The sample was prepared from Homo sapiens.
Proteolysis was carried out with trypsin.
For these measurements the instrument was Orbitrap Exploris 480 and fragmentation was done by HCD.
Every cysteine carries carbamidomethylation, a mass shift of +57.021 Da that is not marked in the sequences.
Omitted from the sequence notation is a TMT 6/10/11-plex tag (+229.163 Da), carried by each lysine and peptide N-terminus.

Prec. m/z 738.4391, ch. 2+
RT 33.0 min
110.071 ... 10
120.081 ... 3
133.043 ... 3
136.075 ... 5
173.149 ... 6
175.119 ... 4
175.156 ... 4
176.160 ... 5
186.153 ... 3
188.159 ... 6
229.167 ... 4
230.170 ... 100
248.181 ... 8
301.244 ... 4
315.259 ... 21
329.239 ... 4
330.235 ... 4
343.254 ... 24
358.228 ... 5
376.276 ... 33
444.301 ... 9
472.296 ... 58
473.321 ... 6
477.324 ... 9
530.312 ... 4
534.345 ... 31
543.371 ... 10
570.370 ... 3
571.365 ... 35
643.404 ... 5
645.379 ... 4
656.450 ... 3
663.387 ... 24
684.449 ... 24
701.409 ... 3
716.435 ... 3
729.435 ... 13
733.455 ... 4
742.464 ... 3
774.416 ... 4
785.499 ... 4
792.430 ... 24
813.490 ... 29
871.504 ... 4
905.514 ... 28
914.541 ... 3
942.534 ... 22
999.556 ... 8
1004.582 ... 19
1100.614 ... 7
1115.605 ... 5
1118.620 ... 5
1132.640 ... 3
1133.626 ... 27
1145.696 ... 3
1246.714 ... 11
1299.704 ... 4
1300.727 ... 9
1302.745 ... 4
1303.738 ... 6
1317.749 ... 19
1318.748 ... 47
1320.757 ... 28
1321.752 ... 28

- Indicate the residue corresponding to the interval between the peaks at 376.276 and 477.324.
  Peak-to-peak difference 101.048; matches threonine (T), residue mass 101.048.

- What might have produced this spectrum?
  IEVLEEGTK
Confidence in the match: 0.99

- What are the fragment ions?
  cleaved tag 230.170, b(2) 472.296, b(3) 571.365, y(1) 376.276, y(3) 534.345, b(5) 813.490, y(6) 905.514, y(8) 1133.626, y(5) 792.430, b(4) 684.449, y(4) 663.387, b(1) 343.254, b(6) 942.534, a(1) 315.259, y(7) 1004.582, precursor-H2O 2+ 729.435, a(3) 543.371, y(2) 477.324, a(2) 444.301, b(7) 999.556, b(8) 1100.614, y(8)-H2O 1115.605, y(5)-H2O 774.416, a(5) 785.499, y(4)-H2O 645.379, a(4) 656.450, a(6) 914.541

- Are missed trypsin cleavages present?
  Missed sites: 0.

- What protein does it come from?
  Serpin E3 (SERPINE3, A8MV23), residues 349 to 357.

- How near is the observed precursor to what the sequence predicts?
  Calc. m/z 738.4397, error -0.8 ppm.